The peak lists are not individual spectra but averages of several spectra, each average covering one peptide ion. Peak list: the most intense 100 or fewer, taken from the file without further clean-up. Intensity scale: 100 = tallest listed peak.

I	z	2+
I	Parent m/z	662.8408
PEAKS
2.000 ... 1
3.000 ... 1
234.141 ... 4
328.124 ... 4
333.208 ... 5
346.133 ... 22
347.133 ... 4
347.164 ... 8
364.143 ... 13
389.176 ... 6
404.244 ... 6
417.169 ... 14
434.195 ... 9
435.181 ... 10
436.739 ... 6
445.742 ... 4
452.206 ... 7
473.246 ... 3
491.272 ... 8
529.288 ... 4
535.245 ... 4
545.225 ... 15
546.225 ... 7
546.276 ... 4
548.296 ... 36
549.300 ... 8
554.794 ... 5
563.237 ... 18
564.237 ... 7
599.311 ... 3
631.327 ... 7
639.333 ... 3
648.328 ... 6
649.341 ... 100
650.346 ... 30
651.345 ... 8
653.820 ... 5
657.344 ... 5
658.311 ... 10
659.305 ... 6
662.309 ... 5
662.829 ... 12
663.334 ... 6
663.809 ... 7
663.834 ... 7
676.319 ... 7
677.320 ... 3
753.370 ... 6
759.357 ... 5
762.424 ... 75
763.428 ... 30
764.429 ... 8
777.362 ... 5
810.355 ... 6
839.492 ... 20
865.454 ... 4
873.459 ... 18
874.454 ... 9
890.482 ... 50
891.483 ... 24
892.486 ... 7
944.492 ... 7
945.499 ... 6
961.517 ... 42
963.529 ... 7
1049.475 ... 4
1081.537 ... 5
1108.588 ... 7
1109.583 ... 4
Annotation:
234.141,y2
333.208,y3
404.244,y4
491.272,y5
548.296,y6
649.341,y7
762.424,y8
890.482,y9
445.742,y9²⁺
961.517,y10
1108.588,y11
554.794,y11²⁺
364.143,b3
435.181,b4
563.237,b5
676.319,b6
777.362,b7
631.327,y7-H2O
873.459,y9-NH3
436.739,y9-H2O²⁺
944.492,y10-NH3
546.276,y11-NH3²⁺
346.133,b3-H2O
417.169,b4-H2O
545.225,b5-H2O
658.311,b6-H2O
759.357,b7-H2O
535.245,a5
648.328,a6
653.820,precursor-H2O²⁺
662.829,precursor²⁺
347.164,int. FAQ
434.195,int. SFAQ
347.133,b3-H2O iso1
546.225,b5-H2O iso1
549.300,y6 iso1
564.237,b5 iso1
650.346,y7 iso1
651.345,y7 iso2
659.305,b6-H2O iso1
663.334,precursor²⁺ iso1
663.834,precursor²⁺ iso2
677.320,b6 iso1
763.428,y8 iso1
764.429,y8 iso2
874.454,y9-NH3 iso1
891.483,y9 iso1
892.486,y9 iso2
945.499,y10-NH3 iso1
1109.583,y11 iso1
First choice: ESFAQITGSAVSK, probability 99%
Mods: none
Chemical formula: C57H93N15O21
Cleavages seen: 10 of 12

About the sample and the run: Material from Zea mays was analysed. Peptide fragmentation: CID.